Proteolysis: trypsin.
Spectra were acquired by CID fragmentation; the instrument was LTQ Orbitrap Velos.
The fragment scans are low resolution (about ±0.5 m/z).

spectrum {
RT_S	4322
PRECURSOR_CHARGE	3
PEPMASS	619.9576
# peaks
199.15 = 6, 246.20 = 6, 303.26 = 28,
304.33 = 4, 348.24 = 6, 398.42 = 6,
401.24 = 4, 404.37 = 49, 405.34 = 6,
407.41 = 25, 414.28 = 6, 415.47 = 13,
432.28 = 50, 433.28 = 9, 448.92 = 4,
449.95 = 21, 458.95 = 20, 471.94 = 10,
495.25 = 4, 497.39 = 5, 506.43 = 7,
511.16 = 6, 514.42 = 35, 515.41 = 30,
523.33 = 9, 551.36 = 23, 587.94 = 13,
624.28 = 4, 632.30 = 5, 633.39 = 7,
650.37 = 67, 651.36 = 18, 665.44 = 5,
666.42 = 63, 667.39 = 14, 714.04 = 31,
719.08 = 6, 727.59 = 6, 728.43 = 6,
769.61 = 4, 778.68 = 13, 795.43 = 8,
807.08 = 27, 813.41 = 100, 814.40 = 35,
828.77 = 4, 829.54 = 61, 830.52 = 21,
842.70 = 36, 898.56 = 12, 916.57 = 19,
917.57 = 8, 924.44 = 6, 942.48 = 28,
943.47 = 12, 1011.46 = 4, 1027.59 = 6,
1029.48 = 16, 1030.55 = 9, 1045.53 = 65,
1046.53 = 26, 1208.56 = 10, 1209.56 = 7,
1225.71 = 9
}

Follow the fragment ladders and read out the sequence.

Charge 3+ and m/z 619.9576 put the neutral mass of the precursor at 1856.851 Da.

Stepping through the y ions from the C-terminus, beginning from water plus a proton (19.018):
y2 246.20: +227.18 = a gap (could be A + R, or L/I + N, or Q + V, in either order)
y3 303.26: +57.06 = G
y4 432.28: +129.02 = E
y ion 650.37: +218.09 = a gap (could be A + F, or A + M(+15.99), or M + S, in either order)
y ion 813.41: +163.04 = Y
y ion 942.48: +129.07 = E
y ion 1029.48: +87.00 = S
Subtracting the last y ion from MH+: 828.38 = unidentified residues

Here is the b series, read from the N-terminus and starting from a proton (1.007):
b1 404.37: +403.36 = V with the terminal +304.21
b2 551.36: +146.99 = F
b3 666.42: +115.06 = D
b4 829.54: +163.12 = Y
b5 916.57: +87.03 = S
b6 1045.53: +128.96 = E
b7 1208.56: +163.03 = Y

What the steps support is [+304.2054]-VFDYSEY[218.09]EG[227.18]; they leave the rest open.

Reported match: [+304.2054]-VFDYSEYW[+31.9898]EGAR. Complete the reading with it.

218.09 Da is W[+31.9898], whose residues add up to 218.069.
227.18 Da is AR, whose residues add up to 227.138.
Peptide mass: 1856.852 Da (calculated).

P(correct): 0.90
Peak assignments: 813.41 is y6; 650.37 is y5; 1045.53 is b6; 666.42 is b3; 829.54 is b4; 432.28 is y4; 404.37 is b1; 842.70 is b11(2+); 514.42 is b6-18(2+); 814.40 is y6+i; 714.04 is b8(2+); 303.26 is y3; 942.48 is y7; 807.08 is b10(2+); 1046.53 is b6+i; 407.41 is y6(2+); 551.36 is b2; 830.52 is b4+i; 458.95 is b5(2+); 916.57 is b5; 651.36 is y5+i; 1029.48 is y8; 667.39 is b3+i; 415.47 is b4(2+); 587.94 is y9-18(2+); 778.68 is b9(2+); 943.47 is y7+i; 898.56 is b5-18; 1208.56 is b7; 471.94 is y7(2+); 523.33 is b6(2+) or a2; 433.28 is y4+i; 1030.55 is y8+i; 795.43 is y6-18; 917.57 is b5+i; 1209.56 is b7+i; 506.43 is y8-18(2+); 633.39 is y5-17; 246.20 is y2; 398.42 is y6-18(2+); 405.34 is b1+i; 1027.59 is b6-18; 414.28 is y4-18; 924.44 is y7-18; 632.30 is y5-18; 1011.46 is y8-18; 769.61 is b9-18(2+)